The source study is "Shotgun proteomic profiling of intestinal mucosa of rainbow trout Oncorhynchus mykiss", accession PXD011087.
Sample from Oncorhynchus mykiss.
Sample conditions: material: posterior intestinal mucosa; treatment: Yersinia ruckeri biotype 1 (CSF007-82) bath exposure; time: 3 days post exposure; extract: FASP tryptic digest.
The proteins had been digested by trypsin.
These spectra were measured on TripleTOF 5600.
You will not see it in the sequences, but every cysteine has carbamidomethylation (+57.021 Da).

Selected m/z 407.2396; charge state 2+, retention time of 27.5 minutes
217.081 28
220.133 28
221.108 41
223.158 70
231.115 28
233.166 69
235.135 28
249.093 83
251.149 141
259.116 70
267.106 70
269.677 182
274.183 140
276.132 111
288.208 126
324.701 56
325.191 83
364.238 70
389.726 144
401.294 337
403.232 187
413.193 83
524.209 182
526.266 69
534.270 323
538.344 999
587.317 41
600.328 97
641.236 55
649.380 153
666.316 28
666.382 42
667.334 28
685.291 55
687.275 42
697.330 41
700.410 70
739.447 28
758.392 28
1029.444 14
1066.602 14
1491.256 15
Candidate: AFGHLLR [55%]
Measured neutral mass: 812.465 Da
Explained peaks: internal HL = 251.149, y4++ = 269.677, b3+ = 276.132, y2+ = 288.208, y3+ = 401.294, b4+ = 413.193, y4+ = 538.344